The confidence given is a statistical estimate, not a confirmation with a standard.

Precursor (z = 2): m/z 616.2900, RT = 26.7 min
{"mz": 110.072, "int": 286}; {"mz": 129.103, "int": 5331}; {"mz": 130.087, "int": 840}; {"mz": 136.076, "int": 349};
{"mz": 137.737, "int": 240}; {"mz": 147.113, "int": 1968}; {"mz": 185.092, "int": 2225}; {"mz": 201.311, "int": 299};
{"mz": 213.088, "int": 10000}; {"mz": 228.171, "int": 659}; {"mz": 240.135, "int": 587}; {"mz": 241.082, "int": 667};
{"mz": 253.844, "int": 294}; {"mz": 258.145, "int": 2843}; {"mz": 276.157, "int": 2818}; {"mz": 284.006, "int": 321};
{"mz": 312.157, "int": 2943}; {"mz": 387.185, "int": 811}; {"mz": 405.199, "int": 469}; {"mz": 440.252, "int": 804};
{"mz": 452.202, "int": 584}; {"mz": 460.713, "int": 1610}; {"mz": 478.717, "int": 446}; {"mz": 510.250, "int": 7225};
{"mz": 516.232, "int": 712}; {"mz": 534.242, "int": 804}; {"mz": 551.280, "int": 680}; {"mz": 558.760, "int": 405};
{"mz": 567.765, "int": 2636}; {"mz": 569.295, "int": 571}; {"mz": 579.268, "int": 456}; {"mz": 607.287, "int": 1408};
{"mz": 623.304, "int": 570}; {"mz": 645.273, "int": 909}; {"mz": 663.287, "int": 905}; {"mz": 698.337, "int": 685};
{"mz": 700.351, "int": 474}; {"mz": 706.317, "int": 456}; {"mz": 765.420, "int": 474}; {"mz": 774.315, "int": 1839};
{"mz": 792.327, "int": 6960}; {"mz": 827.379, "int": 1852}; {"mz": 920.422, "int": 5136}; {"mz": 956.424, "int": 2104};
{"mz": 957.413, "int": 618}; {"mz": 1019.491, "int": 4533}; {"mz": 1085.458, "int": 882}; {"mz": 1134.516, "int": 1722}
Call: PDVKEEEEEK, probability 99%
Mods: none
Formula: C51H82N12O23
Monoisotopic mass: 1230.5616 Da
Mass error: +3.1 ppm
Explained intensity: 93%
Order not shown by the fragments: none
Matched peaks:
{"mz": 110.072, "int": 286} = none; {"mz": 129.103, "int": 5331} = y1-H2O+; {"mz": 130.087, "int": 840} = y1-NH3+; {"mz": 136.076, "int": 349} = none;
{"mz": 137.737, "int": 240} = none; {"mz": 147.113, "int": 1968} = y1+; {"mz": 185.092, "int": 2225} = a2+; {"mz": 201.311, "int": 299} = none;
{"mz": 213.088, "int": 10000} = b2+; {"mz": 228.171, "int": 659} = int(VK); {"mz": 240.135, "int": 587} = none; {"mz": 241.082, "int": 667} = none;
{"mz": 253.844, "int": 294} = none; {"mz": 258.145, "int": 2843} = y2-H2O+; {"mz": 276.157, "int": 2818} = y2+; {"mz": 284.006, "int": 321} = none;
{"mz": 312.157, "int": 2943} = b3+; {"mz": 387.185, "int": 811} = y3-H2O+; {"mz": 405.199, "int": 469} = y3+; {"mz": 440.252, "int": 804} = b4+;
{"mz": 452.202, "int": 584} = y7-NH3++; {"mz": 460.713, "int": 1610} = y7++; {"mz": 478.717, "int": 446} = b8++; {"mz": 510.250, "int": 7225} = y8++;
{"mz": 516.232, "int": 712} = y4-H2O+; {"mz": 534.242, "int": 804} = y4+; {"mz": 551.280, "int": 680} = b5-H2O+; {"mz": 558.760, "int": 405} = y9-H2O++;
{"mz": 567.765, "int": 2636} = y9++; {"mz": 569.295, "int": 571} = b5+; {"mz": 579.268, "int": 456} = none; {"mz": 607.287, "int": 1408} = precursor-H2O++;
{"mz": 623.304, "int": 570} = none; {"mz": 645.273, "int": 909} = y5-H2O+; {"mz": 663.287, "int": 905} = y5+; {"mz": 698.337, "int": 685} = b6+;
{"mz": 700.351, "int": 474} = none; {"mz": 706.317, "int": 456} = none; {"mz": 765.420, "int": 474} = none; {"mz": 774.315, "int": 1839} = y6-H2O+;
{"mz": 792.327, "int": 6960} = y6+; {"mz": 827.379, "int": 1852} = b7+; {"mz": 920.422, "int": 5136} = y7+; {"mz": 956.424, "int": 2104} = b8+;
{"mz": 957.413, "int": 618} = none; {"mz": 1019.491, "int": 4533} = y8+; {"mz": 1085.458, "int": 882} = b9+; {"mz": 1134.516, "int": 1722} = y9+

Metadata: The sample was taken from Homo sapiens. Fragmentation | HCD.